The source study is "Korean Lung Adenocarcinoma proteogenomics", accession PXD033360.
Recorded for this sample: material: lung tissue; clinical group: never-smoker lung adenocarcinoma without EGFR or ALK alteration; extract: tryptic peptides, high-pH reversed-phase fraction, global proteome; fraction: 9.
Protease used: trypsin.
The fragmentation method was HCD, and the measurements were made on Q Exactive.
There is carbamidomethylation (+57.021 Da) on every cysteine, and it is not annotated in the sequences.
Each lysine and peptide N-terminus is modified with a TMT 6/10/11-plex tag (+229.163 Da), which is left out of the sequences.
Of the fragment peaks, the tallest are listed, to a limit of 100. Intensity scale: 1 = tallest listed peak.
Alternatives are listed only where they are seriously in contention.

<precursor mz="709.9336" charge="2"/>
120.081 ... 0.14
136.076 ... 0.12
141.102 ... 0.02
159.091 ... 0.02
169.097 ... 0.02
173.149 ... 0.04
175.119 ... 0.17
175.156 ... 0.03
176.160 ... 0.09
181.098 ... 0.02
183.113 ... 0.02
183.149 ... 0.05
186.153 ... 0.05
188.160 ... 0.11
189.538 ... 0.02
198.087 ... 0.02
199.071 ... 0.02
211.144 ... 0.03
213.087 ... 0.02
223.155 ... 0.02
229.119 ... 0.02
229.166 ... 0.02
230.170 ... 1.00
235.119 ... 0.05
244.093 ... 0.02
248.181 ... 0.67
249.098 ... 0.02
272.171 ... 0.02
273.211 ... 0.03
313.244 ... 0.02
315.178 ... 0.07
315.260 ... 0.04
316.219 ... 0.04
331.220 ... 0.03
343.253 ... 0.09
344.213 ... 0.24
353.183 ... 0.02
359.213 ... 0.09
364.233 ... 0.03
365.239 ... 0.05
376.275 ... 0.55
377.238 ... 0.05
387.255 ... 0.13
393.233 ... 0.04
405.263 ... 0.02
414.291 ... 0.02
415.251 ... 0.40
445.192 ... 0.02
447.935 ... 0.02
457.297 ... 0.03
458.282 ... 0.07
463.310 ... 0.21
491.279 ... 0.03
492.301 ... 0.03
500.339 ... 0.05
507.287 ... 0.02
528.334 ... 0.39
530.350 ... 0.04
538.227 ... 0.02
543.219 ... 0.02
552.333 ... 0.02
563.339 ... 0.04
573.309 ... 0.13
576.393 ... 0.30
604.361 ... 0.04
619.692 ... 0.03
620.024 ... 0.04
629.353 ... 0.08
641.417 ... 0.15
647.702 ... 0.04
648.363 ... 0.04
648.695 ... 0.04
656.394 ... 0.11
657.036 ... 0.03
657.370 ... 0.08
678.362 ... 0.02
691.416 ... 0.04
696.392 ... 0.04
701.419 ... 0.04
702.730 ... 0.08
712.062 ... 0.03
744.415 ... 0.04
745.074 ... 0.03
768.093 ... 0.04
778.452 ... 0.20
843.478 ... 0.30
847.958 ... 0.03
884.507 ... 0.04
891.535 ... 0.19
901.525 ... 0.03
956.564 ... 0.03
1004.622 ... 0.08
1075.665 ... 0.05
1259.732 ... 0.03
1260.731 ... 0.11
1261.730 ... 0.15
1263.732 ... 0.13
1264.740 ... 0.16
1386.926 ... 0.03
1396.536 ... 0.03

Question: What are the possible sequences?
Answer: NALLSDISK (prob. 99%)

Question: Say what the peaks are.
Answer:
whole tag: 230.170
a1: 316.219
b1: 344.213
y1: 376.275
a2: 387.255
b2: 415.251
y2: 463.310
a3: 500.339
b3: 528.334
y3: 576.393
b4: 641.417
y4: 691.416
precursor-NH3^2: 701.419
y5: 778.452
b6: 843.478
y6: 891.535
b7: 956.564
y7: 1004.622
y8: 1075.665